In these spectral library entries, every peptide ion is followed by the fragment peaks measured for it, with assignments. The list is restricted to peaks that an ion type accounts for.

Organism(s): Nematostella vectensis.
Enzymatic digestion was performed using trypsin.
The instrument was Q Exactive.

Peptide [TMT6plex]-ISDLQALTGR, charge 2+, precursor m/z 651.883
101.0710	8	imm Q
112.0868	10	imm R-NH3
158.0918	13	y1-NH3
175.1183	30	y1
215.1132	8	y2-NH3
215.1385	3	int. LT
230.1694	100	intact tag
232.1398	5	y2
313.1860	4	int. LQA
315.2581	24	a1
316.1612	8	y3-NH3
333.1873	4	y3
343.2530	28	b1
429.2479	7	y4-NH3
430.2848	6	b2
446.2707	3	y4
517.3087	5	y5
545.3114	46	b3
645.3658	6	y6
658.3945	14	b4
758.4491	49	y7
786.4534	27	b5
857.4901	27	b6
873.4749	6	y8
960.5020	34	y9
970.5726	7	b7
Posterior probability: 0.99

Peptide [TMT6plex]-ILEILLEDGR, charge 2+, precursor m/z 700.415
102.0539	1	imm E
112.0857	5	imm R-NH3
158.0903	9	y1-NH3
175.1167	11	y1
199.1781	1	int. IL-CO
215.1112	7	y2-NH3
227.1722	3	int. IL
230.1672	52	intact tag
232.1373	100	y2
243.1308	4	int. LE
315.2550	17	a1
330.1361	4	y3-NH3
343.2495	26	b1
347.1628	12	y3
356.2134	5	int. LEI
358.1560	1	int. LED
428.3375	2	a2
456.3324	11	b2
459.1769	2	y4-NH3
469.2960	3	int. LEIL
476.2041	3	y4
557.3781	4	a3
572.2604	1	y5-NH3
585.3729	32	b3
589.2863	4	y5
670.4609	3	a4
691.4063	3	parent-H2O++
698.4554	27	b4
702.3678	5	y6
783.5438	2	a5
811.5385	24	b5
815.4508	10	y7
924.6207	9	b6
926.4837	1	y8-H2O
944.4922	8	y8
1053.6619	6	b7
1057.5754	24	y9
1168.6869	16	b8
Posterior probability: 0.99

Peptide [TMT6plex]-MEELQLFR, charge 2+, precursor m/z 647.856
101.0710	12	imm Q
102.0550	8	imm E
112.0868	9	imm R-NH3
120.0805	40	imm F
158.0917	14	y1-NH3
175.1186	62	y1
230.1693	100	intact tag
305.1598	15	y2-NH3
322.1858	6	y2
333.2146	9	a1
361.2101	11	b1
418.2450	5	y3-NH3
435.2715	4	y3
490.2501	12	b2
546.3026	3	y4-NH3
619.2924	40	b3
638.8477	5	parent-H2O++
676.4117	14	y5
732.3758	21	b4
805.4570	13	y6
832.4377	8	a5
860.4358	44	b5
934.4908	10	y7
973.5216	16	b6
Posterior probability: 0.99